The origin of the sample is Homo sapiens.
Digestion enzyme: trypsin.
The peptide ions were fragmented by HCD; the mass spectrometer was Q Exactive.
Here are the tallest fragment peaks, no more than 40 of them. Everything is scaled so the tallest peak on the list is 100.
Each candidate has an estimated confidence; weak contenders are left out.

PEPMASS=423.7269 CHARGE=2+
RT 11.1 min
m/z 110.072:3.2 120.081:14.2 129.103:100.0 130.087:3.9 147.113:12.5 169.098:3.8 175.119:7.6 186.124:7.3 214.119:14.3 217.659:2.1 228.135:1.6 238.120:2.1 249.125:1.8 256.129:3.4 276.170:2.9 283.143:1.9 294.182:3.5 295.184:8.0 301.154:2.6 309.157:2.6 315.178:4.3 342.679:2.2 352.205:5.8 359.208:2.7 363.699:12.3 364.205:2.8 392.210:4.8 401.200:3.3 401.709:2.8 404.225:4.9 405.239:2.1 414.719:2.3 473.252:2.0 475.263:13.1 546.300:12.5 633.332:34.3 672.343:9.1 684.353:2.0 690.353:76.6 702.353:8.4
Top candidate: [Carbamidomethyl]-VGSAAQTR (0.80)
Precursor neutral mass: 845.439 Da
Annotation: 129.103 = a1 | 175.119 = y1 | 186.124 = a2 | 214.119 = b2 | 276.170 = y2 | 283.143 = b3-H2O | 301.154 = b3 | 404.225 = y3 | 414.719 = parent-H2O(2+) | 475.263 = y4 | 546.300 = y5 | 633.332 = y6 | 690.353 = y7